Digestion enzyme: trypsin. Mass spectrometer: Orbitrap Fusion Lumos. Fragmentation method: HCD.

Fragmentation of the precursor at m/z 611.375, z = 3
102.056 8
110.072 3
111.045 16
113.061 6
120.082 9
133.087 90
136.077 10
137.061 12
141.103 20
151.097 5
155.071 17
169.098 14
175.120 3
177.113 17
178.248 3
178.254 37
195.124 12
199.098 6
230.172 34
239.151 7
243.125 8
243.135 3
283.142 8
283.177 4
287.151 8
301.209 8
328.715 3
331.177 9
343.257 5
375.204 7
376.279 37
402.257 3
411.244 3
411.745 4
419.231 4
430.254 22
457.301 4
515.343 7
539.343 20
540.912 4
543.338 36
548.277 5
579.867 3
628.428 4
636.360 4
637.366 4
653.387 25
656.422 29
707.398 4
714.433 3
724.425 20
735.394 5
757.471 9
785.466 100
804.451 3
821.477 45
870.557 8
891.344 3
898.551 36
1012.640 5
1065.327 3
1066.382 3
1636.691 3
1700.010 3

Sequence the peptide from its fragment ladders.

Precursor (3+) at m/z 611.375: neutral mass 1831.103 Da.

The y-ion series, read from the C-terminus, with a start of 19.018 (water plus a proton):
y1 376.279: +357.261 = K(+229.16)
y2 539.343: +163.064 = Y
y3 653.387: +114.044 = N
y4 724.425: +71.038 = A
y5 821.477: +97.052 = P
Interval from the last y ion to the full peptide (MH+): 1010.63 = residues left unassigned

Reading the b ions from the N-terminus, with a proton (1.007) as the start:
b1 301.209: +300.202 = A with the terminal +229.16
b2 430.254: +129.045 = E
b3 543.338: +113.084 = L/I
b4 656.422: +113.084 = L/I
b5 785.466: +129.044 = E
b6 898.551: +113.085 = L/I

Joining the ladders at b 898.551 and y 821.477: 113.09 = L/I

The peptide that matches is [TMT6plex]-AELIELLPANYK[TMT6plex], with a calculated mass of 1831.086 Da. Caveat: nothing in these steps tells L from I.

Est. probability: 0.99
Fragment matches: 102.056 (imm(E)); 136.077 (imm(Y)); 141.103 (internal-PA-CO); 169.098 (internal-PA); 230.172 (intact tag); 243.135 (internal-EL); 283.142 (internal-PAN); 301.209 (b1+); 376.279 (y1+); 402.257 (a2+); 411.244 (y5++); 430.254 (b2+); 515.343 (a3+); 539.343 (y2+); 543.338 (b3+); 628.428 (a4+); 636.360 (y3-NH3+); 653.387 (y3+); 656.422 (b4+); 707.398 (y4-NH3+); 724.425 (y4+); 757.471 (a5+); 785.466 (b5+); 804.451 (y5-NH3+); 821.477 (y5+); 870.557 (a6+); 898.551 (b6+)